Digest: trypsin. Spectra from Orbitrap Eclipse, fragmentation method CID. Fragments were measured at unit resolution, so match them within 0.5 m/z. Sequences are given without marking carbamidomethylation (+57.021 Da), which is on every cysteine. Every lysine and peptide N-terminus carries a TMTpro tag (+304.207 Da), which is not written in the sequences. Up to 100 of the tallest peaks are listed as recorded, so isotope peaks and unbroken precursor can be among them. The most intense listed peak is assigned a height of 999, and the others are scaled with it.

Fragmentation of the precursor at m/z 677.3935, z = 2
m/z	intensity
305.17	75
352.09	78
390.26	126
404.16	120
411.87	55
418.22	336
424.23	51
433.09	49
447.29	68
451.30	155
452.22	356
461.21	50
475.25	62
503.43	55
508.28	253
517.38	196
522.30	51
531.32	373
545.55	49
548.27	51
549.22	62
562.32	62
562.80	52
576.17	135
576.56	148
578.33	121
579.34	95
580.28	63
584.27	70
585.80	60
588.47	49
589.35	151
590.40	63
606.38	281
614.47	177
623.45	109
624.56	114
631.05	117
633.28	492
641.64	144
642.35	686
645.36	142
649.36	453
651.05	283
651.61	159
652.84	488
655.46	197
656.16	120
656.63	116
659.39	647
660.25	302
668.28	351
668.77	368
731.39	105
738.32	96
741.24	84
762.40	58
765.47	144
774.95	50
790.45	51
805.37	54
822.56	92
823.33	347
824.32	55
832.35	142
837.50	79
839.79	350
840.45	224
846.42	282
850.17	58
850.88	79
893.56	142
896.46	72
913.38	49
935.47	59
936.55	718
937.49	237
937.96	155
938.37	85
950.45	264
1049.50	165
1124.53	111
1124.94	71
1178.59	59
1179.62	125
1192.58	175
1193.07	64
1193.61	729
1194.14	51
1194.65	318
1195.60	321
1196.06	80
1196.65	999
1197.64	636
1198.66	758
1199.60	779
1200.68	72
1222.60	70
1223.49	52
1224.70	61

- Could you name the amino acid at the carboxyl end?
  It is arginine (R).

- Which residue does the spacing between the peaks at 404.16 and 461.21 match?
  They sit 57.05 apart, and that matches glycine (G) (residue mass 57.02).

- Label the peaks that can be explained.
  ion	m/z
a1	390.26
y4	404.16
b1	418.22
y5	461.21
a2	503.43
b2	531.32
y7	589.35
y7 M+1	590.40
y8	660.25
prec-H2O(2+)	668.28
b4	765.47
y9-H2O	805.37
b5	822.56
y9	823.33
y9 M+1	824.32
b6	893.56
y10	936.55
y10 M+1	937.49
b7	950.45
b10	1179.62

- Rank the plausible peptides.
  * LIYAGAGTAGR | very strong

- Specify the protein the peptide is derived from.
  N-acetylmuramic acid 6-phosphate etherase (murQ, A0A291QAZ4), residues 90 to 100.

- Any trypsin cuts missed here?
  No.

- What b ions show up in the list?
  b1, b2, b4, b5, b6, b7 and b10.

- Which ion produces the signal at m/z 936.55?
  The peak at m/z 936.55 comes from y10, that is, the last 10 residues (IYAGAGTAGR), charge 1+.